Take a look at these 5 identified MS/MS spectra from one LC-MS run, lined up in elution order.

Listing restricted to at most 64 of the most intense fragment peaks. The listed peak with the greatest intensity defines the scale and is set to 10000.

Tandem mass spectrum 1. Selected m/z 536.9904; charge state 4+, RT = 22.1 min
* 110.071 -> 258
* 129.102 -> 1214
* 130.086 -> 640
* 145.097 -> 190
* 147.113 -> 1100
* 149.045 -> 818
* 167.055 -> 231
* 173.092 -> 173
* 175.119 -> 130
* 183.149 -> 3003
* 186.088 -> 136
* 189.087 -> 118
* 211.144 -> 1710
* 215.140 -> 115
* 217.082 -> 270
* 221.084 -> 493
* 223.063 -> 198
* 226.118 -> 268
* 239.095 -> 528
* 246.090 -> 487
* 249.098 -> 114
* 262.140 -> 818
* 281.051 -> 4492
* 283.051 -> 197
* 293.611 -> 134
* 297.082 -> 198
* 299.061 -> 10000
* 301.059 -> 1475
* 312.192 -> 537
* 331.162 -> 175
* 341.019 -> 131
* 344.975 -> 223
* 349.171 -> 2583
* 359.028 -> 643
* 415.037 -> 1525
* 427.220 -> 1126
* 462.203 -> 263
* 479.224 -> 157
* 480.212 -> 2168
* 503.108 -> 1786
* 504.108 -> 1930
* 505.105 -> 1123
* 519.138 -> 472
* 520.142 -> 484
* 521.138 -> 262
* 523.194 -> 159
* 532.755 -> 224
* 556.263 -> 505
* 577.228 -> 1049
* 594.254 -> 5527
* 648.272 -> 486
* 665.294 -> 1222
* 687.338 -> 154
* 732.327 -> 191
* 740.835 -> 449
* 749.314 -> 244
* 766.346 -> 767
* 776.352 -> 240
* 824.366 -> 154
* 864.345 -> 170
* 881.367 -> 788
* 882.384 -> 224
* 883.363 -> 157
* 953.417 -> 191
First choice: PLTDENKEHEADTANMSDK [confident, 99%]
Molecular formula: C86H137N25O37S; Precursor mass error: -0.1 ppm; Explained intensity: 50%
Assigned peaks:
* 110.071 -> 258 <Imm-H>
* 129.102 -> 1214 <y1-H2O>
* 130.086 -> 640 <y1-NH3>
* 145.097 -> 190 <internal TA-CO>
* 147.113 -> 1100 <y1>
* 149.045 -> 818 <unknown>
* 167.055 -> 231 <unknown>
* 173.092 -> 173 <internal TA>
* 175.119 -> 130 <unknown>
* 183.149 -> 3003 <a2>
* 186.088 -> 136 <internal AN>
* 189.087 -> 118 <internal TD-CO>
* 211.144 -> 1710 <b2>
* 215.140 -> 115 <internal LT>
* 217.082 -> 270 <internal TD>
* 221.084 -> 493 <unknown>
* 223.063 -> 198 <unknown>
* 226.118 -> 268 <unknown>
* 239.095 -> 528 <unknown>
* 246.090 -> 487 <internal NM>
* 249.098 -> 114 <unknown>
* 262.140 -> 818 <y2>
* 281.051 -> 4492 <unknown>
* 283.051 -> 197 <unknown>
* 293.611 -> 134 <unknown>
* 297.082 -> 198 <unknown>
* 299.061 -> 10000 <unknown>
* 301.059 -> 1475 <unknown>
* 312.192 -> 537 <b3>
* 331.162 -> 175 <y3-H2O>
* 341.019 -> 131 <unknown>
* 344.975 -> 223 <unknown>
* 349.171 -> 2583 <y3>
* 359.028 -> 643 <unknown>
* 415.037 -> 1525 <unknown>
* 427.220 -> 1126 <b4>
* 462.203 -> 263 <y4-H2O>
* 479.224 -> 157 <unknown>
* 480.212 -> 2168 <y4>
* 503.108 -> 1786 <unknown>
* 504.108 -> 1930 <unknown>
* 505.105 -> 1123 <unknown>
* 519.138 -> 472 <unknown>
* 520.142 -> 484 <unknown>
* 521.138 -> 262 <unknown>
* 523.194 -> 159 <unknown>
* 532.755 -> 224 <b9²⁺>
* 556.263 -> 505 <b5>
* 577.228 -> 1049 <y5-NH3>
* 594.254 -> 5527 <y5>
* 648.272 -> 486 <y6-NH3>
* 665.294 -> 1222 <y6>
* 687.338 -> 154 <unknown>
* 732.327 -> 191 <unknown>
* 740.835 -> 449 <b13²⁺>
* 749.314 -> 244 <y7-NH3>
* 766.346 -> 767 <y7>
* 776.352 -> 240 <b14²⁺>
* 824.366 -> 154 <b15-H2O²⁺>
* 864.345 -> 170 <y8-NH3>
* 881.367 -> 788 <y8>
* 882.384 -> 224 <unknown>
* 883.363 -> 157 <unknown>
* 953.417 -> 191 <unknown>

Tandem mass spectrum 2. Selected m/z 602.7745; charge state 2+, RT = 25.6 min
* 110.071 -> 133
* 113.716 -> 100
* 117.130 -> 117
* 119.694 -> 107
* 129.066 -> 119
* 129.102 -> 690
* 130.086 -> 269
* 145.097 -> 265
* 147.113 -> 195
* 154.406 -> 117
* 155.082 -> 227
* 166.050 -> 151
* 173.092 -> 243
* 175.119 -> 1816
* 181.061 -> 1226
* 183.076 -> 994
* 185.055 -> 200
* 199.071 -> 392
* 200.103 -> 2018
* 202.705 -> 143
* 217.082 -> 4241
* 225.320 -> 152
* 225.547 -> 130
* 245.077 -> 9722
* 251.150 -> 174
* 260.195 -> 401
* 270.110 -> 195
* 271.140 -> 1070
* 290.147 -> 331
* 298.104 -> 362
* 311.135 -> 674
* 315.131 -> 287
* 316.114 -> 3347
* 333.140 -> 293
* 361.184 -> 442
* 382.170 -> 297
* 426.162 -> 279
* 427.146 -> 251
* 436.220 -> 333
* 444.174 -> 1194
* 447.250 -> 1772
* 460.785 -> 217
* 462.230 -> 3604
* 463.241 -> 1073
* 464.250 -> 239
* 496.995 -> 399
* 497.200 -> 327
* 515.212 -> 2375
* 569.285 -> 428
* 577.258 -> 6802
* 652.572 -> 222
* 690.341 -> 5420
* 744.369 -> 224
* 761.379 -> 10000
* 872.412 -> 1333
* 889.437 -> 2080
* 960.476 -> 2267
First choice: DEAQALDTADR [confident, 99%]
Molecular formula: C47H77N15O22; Precursor mass error: -1.9 ppm; Explained intensity: 83%
Assigned peaks:
* 110.071 -> 133 <unknown>
* 113.716 -> 100 <unknown>
* 117.130 -> 117 <unknown>
* 119.694 -> 107 <unknown>
* 129.066 -> 119 <unknown>
* 129.102 -> 690 <unknown>
* 130.086 -> 269 <unknown>
* 145.097 -> 265 <internal TA-CO>
* 147.113 -> 195 <unknown>
* 154.406 -> 117 <unknown>
* 155.082 -> 227 <internal TA-H2O>
* 166.050 -> 151 <unknown>
* 173.092 -> 243 <internal TA>
* 175.119 -> 1816 <y1>
* 181.061 -> 1226 <unknown>
* 183.076 -> 994 <unknown>
* 185.055 -> 200 <unknown>
* 199.071 -> 392 <unknown>
* 200.103 -> 2018 <internal AQ>
* 202.705 -> 143 <unknown>
* 217.082 -> 4241 <a2>
* 225.320 -> 152 <unknown>
* 225.547 -> 130 <unknown>
* 245.077 -> 9722 <b2>
* 251.150 -> 174 <unknown>
* 260.195 -> 401 <unknown>
* 270.110 -> 195 <unknown>
* 271.140 -> 1070 <internal AQA>
* 290.147 -> 331 <y2>
* 298.104 -> 362 <b3-H2O>
* 311.135 -> 674 <unknown>
* 315.131 -> 287 <unknown>
* 316.114 -> 3347 <b3>
* 333.140 -> 293 <unknown>
* 361.184 -> 442 <y3>
* 382.170 -> 297 <unknown>
* 426.162 -> 279 <b4-H2O>
* 427.146 -> 251 <b4-NH3>
* 436.220 -> 333 <y8-H2O²⁺>
* 444.174 -> 1194 <b4>
* 447.250 -> 1772 <unknown>
* 460.785 -> 217 <unknown>
* 462.230 -> 3604 <y4>
* 463.241 -> 1073 <unknown>
* 464.250 -> 239 <unknown>
* 496.995 -> 399 <unknown>
* 497.200 -> 327 <b5-H2O>
* 515.212 -> 2375 <b5>
* 569.285 -> 428 <unknown>
* 577.258 -> 6802 <y5>
* 652.572 -> 222 <unknown>
* 690.341 -> 5420 <y6>
* 744.369 -> 224 <unknown>
* 761.379 -> 10000 <y7>
* 872.412 -> 1333 <y8-NH3>
* 889.437 -> 2080 <y8>
* 960.476 -> 2267 <y9>

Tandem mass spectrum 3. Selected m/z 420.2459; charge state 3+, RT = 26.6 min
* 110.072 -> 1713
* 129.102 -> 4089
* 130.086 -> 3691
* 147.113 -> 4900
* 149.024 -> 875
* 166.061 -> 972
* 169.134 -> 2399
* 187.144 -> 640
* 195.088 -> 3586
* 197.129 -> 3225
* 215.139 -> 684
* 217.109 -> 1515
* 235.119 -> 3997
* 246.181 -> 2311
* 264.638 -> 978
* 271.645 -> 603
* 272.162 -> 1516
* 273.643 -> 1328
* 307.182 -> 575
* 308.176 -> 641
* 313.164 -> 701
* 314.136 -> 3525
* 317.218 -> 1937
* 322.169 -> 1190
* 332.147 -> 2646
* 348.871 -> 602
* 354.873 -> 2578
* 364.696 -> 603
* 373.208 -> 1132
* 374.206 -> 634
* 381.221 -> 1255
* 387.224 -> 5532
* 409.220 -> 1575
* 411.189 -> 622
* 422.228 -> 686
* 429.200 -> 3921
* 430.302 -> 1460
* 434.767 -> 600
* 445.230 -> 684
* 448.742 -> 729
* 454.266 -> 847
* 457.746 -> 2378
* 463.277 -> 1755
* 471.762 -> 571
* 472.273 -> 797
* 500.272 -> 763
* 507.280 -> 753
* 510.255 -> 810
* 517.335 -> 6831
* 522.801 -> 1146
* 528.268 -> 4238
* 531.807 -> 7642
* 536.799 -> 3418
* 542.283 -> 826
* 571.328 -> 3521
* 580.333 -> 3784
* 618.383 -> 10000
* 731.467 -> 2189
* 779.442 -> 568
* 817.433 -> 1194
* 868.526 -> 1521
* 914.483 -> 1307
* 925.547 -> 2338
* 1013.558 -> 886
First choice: VPHGHITSLAVK [confident, 99%]
Molecular formula: C57H95N17O15; Precursor mass error: -2.8 ppm; Explained intensity: 79%
Assigned peaks:
* 110.072 -> 1713 <Imm-H>
* 129.102 -> 4089 <y1-H2O>
* 130.086 -> 3691 <y1-NH3>
* 147.113 -> 4900 <y1>
* 149.024 -> 875 <unknown>
* 166.061 -> 972 <unknown>
* 169.134 -> 2399 <a2>
* 187.144 -> 640 <internal IT-CO>
* 195.088 -> 3586 <internal HG>
* 197.129 -> 3225 <b2>
* 215.139 -> 684 <internal IT>
* 217.109 -> 1515 <unknown>
* 235.119 -> 3997 <internal PH>
* 246.181 -> 2311 <y2>
* 264.638 -> 978 <b5²⁺>
* 271.645 -> 603 <unknown>
* 272.162 -> 1516 <internal SLA>
* 273.643 -> 1328 <unknown>
* 307.182 -> 575 <unknown>
* 308.176 -> 641 <unknown>
* 313.164 -> 701 <unknown>
* 314.136 -> 3525 <unknown>
* 317.218 -> 1937 <y3>
* 322.169 -> 1190 <unknown>
* 332.147 -> 2646 <internal HGH>
* 348.871 -> 602 <unknown>
* 354.873 -> 2578 <y10³⁺>
* 364.696 -> 603 <unknown>
* 373.208 -> 1132 <internal TSLA>
* 374.206 -> 634 <unknown>
* 381.221 -> 1255 <unknown>
* 387.224 -> 5532 <y11³⁺>
* 409.220 -> 1575 <internal GHIT>
* 411.189 -> 622 <unknown>
* 422.228 -> 686 <unknown>
* 429.200 -> 3921 <internal PHGH>
* 430.302 -> 1460 <y4>
* 434.767 -> 600 <y8²⁺>
* 445.230 -> 684 <internal HGHI>
* 448.742 -> 729 <unknown>
* 454.266 -> 847 <unknown>
* 457.746 -> 2378 <unknown>
* 463.277 -> 1755 <y9²⁺>
* 471.762 -> 571 <b9²⁺>
* 472.273 -> 797 <unknown>
* 500.272 -> 763 <a5>
* 507.280 -> 753 <b10²⁺>
* 510.255 -> 810 <b5-H2O>
* 517.335 -> 6831 <y5>
* 522.801 -> 1146 <y10-H2O²⁺>
* 528.268 -> 4238 <b5>
* 531.807 -> 7642 <y10²⁺>
* 536.799 -> 3418 <unknown>
* 542.283 -> 826 <internal PHGHI>
* 571.328 -> 3521 <y11-H2O²⁺>
* 580.333 -> 3784 <y11²⁺>
* 618.383 -> 10000 <y6>
* 731.467 -> 2189 <y7>
* 779.442 -> 568 <unknown>
* 817.433 -> 1194 <unknown>
* 868.526 -> 1521 <y8>
* 914.483 -> 1307 <unknown>
* 925.547 -> 2338 <y9>
* 1013.558 -> 886 <b10>

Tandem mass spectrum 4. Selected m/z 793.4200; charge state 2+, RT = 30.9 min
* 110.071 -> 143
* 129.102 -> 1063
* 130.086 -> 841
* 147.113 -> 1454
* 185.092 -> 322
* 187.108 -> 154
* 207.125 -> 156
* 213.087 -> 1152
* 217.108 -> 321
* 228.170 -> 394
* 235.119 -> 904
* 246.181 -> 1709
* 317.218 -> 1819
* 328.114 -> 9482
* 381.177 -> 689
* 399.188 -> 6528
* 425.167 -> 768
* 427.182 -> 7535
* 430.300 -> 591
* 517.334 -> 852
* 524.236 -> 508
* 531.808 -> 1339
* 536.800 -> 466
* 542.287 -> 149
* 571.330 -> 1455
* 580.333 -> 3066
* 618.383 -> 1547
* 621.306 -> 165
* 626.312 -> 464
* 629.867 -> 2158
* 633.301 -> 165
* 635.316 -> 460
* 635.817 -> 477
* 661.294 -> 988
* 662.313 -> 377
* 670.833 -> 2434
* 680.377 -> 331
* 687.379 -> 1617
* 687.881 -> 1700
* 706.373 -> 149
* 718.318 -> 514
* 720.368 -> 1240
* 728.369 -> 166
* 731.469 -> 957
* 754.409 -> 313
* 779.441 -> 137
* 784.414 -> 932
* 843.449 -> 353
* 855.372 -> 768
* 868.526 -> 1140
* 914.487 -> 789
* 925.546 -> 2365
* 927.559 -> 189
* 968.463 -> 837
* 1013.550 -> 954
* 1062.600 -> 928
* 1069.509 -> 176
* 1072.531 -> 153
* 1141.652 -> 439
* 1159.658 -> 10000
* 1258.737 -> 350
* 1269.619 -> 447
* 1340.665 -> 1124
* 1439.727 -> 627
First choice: PDDVPHGHITSLAVK [confident, 99%]
Molecular formula: C70H112N20O22; Precursor mass error: -0.4 ppm; Explained intensity: 92%
Assigned peaks:
* 110.071 -> 143 <Imm-H>
* 129.102 -> 1063 <y1-H2O>
* 130.086 -> 841 <y1-NH3>
* 147.113 -> 1454 <y1>
* 185.092 -> 322 <a2>
* 187.108 -> 154 <unknown>
* 207.125 -> 156 <internal PH-CO>
* 213.087 -> 1152 <b2>
* 217.108 -> 321 <unknown>
* 228.170 -> 394 <y2-H2O>
* 235.119 -> 904 <internal PH>
* 246.181 -> 1709 <y2>
* 317.218 -> 1819 <y3>
* 328.114 -> 9482 <b3>
* 381.177 -> 689 <unknown>
* 399.188 -> 6528 <a4>
* 425.167 -> 768 <unknown>
* 427.182 -> 7535 <b4>
* 430.300 -> 591 <y4>
* 517.334 -> 852 <y5>
* 524.236 -> 508 <b5>
* 531.808 -> 1339 <y10²⁺>
* 536.800 -> 466 <unknown>
* 542.287 -> 149 <internal PHGHI>
* 571.330 -> 1455 <y11-H2O²⁺>
* 580.333 -> 3066 <y11²⁺>
* 618.383 -> 1547 <y6>
* 621.306 -> 165 <unknown>
* 626.312 -> 464 <b12-H2O²⁺>
* 629.867 -> 2158 <y12²⁺>
* 633.301 -> 165 <a6>
* 635.316 -> 460 <b12²⁺>
* 635.817 -> 477 <b12²⁺ 13C>
* 661.294 -> 988 <b6>
* 662.313 -> 377 <unknown>
* 670.833 -> 2434 <b13²⁺>
* 680.377 -> 331 <unknown>
* 687.379 -> 1617 <y13²⁺>
* 687.881 -> 1700 <y13²⁺ 13C>
* 706.373 -> 149 <unknown>
* 718.318 -> 514 <b7>
* 720.368 -> 1240 <b14²⁺>
* 728.369 -> 166 <unknown>
* 731.469 -> 957 <y7>
* 754.409 -> 313 <unknown>
* 779.441 -> 137 <unknown>
* 784.414 -> 932 <p-H2O²⁺>
* 843.449 -> 353 <unknown>
* 855.372 -> 768 <b8>
* 868.526 -> 1140 <y8>
* 914.487 -> 789 <unknown>
* 925.546 -> 2365 <y9>
* 927.559 -> 189 <unknown>
* 968.463 -> 837 <b9>
* 1013.550 -> 954 <unknown>
* 1062.600 -> 928 <y10>
* 1069.509 -> 176 <b10>
* 1072.531 -> 153 <unknown>
* 1141.652 -> 439 <y11-H2O>
* 1159.658 -> 10000 <y11>
* 1258.737 -> 350 <y12>
* 1269.619 -> 447 <b12>
* 1340.665 -> 1124 <b13>
* 1439.727 -> 627 <b14>

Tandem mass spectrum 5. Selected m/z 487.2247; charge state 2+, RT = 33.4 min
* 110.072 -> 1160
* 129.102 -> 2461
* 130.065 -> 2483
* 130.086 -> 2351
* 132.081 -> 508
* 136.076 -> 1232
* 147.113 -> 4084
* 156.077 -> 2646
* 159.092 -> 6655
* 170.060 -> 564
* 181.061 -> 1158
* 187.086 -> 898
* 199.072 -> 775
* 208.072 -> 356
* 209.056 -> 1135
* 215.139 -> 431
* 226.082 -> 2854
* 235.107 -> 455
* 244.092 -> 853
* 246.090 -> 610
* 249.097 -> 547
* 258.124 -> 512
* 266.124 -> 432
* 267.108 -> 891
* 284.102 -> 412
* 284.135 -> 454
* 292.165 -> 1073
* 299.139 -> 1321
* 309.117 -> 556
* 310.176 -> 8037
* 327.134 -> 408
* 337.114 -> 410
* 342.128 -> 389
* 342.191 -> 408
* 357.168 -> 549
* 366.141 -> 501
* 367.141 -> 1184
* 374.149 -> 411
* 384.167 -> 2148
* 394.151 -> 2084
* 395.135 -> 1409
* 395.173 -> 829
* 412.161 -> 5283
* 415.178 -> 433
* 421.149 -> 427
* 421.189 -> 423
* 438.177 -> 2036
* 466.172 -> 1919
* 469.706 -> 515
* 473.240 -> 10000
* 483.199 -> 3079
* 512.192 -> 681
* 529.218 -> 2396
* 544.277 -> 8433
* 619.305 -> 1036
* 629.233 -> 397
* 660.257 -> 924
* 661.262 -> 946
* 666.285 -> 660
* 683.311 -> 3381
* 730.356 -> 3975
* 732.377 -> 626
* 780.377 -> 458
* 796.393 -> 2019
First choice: ENWAYYK [confident, 99%]
Molecular formula: C47H60N10O13; Precursor mass error: +0.7 ppm; Explained intensity: 59%
Assigned peaks:
* 110.072 -> 1160 <unknown>
* 129.102 -> 2461 <y1-H2O>
* 130.065 -> 2483 <unknown>
* 130.086 -> 2351 <y1-NH3>
* 132.081 -> 508 <unknown>
* 136.076 -> 1232 <Imm-Y>
* 147.113 -> 4084 <y1>
* 156.077 -> 2646 <unknown>
* 159.092 -> 6655 <Imm-W>
* 170.060 -> 564 <unknown>
* 181.061 -> 1158 <unknown>
* 187.086 -> 898 <unknown>
* 199.072 -> 775 <unknown>
* 208.072 -> 356 <unknown>
* 209.056 -> 1135 <unknown>
* 215.139 -> 431 <unknown>
* 226.082 -> 2854 <b2-H2O>
* 235.107 -> 455 <internal AY>
* 244.092 -> 853 <b2>
* 246.090 -> 610 <unknown>
* 249.097 -> 547 <unknown>
* 258.124 -> 512 <internal WA>
* 266.124 -> 432 <unknown>
* 267.108 -> 891 <unknown>
* 284.102 -> 412 <unknown>
* 284.135 -> 454 <unknown>
* 292.165 -> 1073 <y2-H2O>
* 299.139 -> 1321 <internal YY-CO>
* 309.117 -> 556 <unknown>
* 310.176 -> 8037 <y2>
* 327.134 -> 408 <internal YY>
* 337.114 -> 410 <unknown>
* 342.128 -> 389 <unknown>
* 342.191 -> 408 <unknown>
* 357.168 -> 549 <y5-NH3²⁺>
* 366.141 -> 501 <unknown>
* 367.141 -> 1184 <unknown>
* 374.149 -> 411 <unknown>
* 384.167 -> 2148 <unknown>
* 394.151 -> 2084 <unknown>
* 395.135 -> 1409 <unknown>
* 395.173 -> 829 <unknown>
* 412.161 -> 5283 <b3-H2O>
* 415.178 -> 433 <unknown>
* 421.149 -> 427 <unknown>
* 421.189 -> 423 <internal WAY>
* 438.177 -> 2036 <unknown>
* 466.172 -> 1919 <unknown>
* 469.706 -> 515 <unknown>
* 473.240 -> 10000 <y3>
* 483.199 -> 3079 <b4-H2O>
* 512.192 -> 681 <unknown>
* 529.218 -> 2396 <unknown>
* 544.277 -> 8433 <y4>
* 619.305 -> 1036 <unknown>
* 629.233 -> 397 <unknown>
* 660.257 -> 924 <unknown>
* 661.262 -> 946 <unknown>
* 666.285 -> 660 <unknown>
* 683.311 -> 3381 <unknown>
* 730.356 -> 3975 <y5>
* 732.377 -> 626 <unknown>
* 780.377 -> 458 <unknown>
* 796.393 -> 2019 <unknown>

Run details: The sample under study is from Homo sapiens. Fragmentation: HCD.